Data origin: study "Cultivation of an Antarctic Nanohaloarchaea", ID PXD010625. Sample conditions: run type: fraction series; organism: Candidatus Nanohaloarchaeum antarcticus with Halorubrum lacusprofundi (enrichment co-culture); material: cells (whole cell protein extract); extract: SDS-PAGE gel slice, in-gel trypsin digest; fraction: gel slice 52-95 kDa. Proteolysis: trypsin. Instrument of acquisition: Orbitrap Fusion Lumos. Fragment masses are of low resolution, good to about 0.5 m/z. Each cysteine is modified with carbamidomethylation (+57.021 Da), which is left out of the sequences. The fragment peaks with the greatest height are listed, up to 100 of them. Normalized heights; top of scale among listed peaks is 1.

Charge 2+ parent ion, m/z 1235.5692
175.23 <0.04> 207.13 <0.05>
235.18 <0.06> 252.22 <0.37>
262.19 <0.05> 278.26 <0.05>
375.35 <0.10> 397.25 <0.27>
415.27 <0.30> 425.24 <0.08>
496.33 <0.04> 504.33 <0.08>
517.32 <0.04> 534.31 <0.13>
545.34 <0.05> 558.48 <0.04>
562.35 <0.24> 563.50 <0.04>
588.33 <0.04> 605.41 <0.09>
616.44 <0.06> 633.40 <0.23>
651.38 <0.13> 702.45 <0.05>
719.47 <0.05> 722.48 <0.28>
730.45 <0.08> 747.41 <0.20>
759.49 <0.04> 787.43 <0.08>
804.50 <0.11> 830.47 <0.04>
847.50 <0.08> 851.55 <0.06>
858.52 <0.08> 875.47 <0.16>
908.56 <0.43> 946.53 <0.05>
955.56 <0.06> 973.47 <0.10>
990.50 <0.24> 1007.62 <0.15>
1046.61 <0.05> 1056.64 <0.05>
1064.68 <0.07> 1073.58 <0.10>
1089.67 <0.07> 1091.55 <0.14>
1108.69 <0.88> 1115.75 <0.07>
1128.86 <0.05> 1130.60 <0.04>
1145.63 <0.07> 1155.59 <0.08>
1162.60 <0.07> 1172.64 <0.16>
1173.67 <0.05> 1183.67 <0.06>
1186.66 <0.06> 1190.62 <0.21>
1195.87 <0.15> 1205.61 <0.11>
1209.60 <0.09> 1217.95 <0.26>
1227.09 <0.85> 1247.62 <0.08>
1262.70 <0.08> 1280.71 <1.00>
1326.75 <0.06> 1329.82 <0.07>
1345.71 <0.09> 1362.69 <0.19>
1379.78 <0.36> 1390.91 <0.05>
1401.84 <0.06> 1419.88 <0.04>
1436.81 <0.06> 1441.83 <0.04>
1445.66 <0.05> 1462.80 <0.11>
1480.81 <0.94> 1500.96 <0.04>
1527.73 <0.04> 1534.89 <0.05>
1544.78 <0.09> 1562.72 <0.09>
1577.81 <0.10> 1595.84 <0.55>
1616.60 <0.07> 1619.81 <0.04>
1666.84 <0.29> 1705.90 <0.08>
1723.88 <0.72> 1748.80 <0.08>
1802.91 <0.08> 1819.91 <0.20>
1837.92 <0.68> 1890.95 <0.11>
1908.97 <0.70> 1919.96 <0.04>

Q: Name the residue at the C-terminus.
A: Arginine, i.e. R.

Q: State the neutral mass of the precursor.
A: 2469.124 Da, the result of (m/z minus 1.00728) times 2.

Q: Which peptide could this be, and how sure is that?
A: HNYFANGADTVGDTVGEAFELSR [0.99]

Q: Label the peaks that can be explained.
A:
| m/z | ion |
|---|---|
| 175.23 | y(1) |
| 235.18 | b(2)-NH3 |
| 252.22 | b(2) |
| 262.19 | y(2) |
| 375.35 | y(3) |
| 397.25 | b(3)-H2O |
| 415.27 | b(3) |
| 504.33 | y(4) |
| 534.31 | a(4) |
| 545.34 | b(4)-NH3 |
| 562.35 | b(4) |
| 563.50 | b(4) isotope |
| 605.41 | a(5) |
| 616.44 | b(5)-NH3 |
| 633.40 | b(5) |
| 651.38 | y(5) |
| 719.47 | a(6) |
| 722.48 | y(6) |
| 730.45 | b(6)-NH3 |
| 747.41 | b(6) |
| 787.43 | b(7)-NH3 |
| 804.50 | b(7) |
| 847.50 | a(8) |
| 851.55 | y(7) |
| 858.52 | b(8)-NH3 |
| 875.47 | b(8) |
| 908.56 | y(8) |
| 973.47 | b(9)-NH3 |
| 990.50 | b(9) |
| 1007.62 | y(9) |
| 1073.58 | b(10)-H2O |
| 1091.55 | b(10) |
| 1108.69 | y(10) |
| 1162.60 | a(11) |
| 1172.64 | b(11)-H2O |
| 1190.62 | b(11) |
| 1205.61 | y(11)-H2O |
| 1247.62 | b(12) |
| 1262.70 | y(12)-H2O |
| 1280.71 | y(12) |
| 1345.71 | b(13)-NH3 |
| 1362.69 | b(13) |
| 1379.78 | y(13) |
| 1445.66 | b(14)-H2O |
| 1462.80 | y(14)-H2O |
| 1480.81 | y(14) |
| 1544.78 | b(15)-H2O |
| 1562.72 | b(15) |
| 1577.81 | y(15)-H2O |
| 1595.84 | y(15) |
| 1619.81 | b(16) |
| 1666.84 | y(16) |
| 1705.90 | y(17)-H2O |
| 1723.88 | y(17) |
| 1748.80 | b(17) |
| 1802.91 | b(18)-NH3 |
| 1819.91 | b(18) |
| 1837.92 | y(18) |
| 1890.95 | y(19)-H2O |
| 1908.97 | y(19) |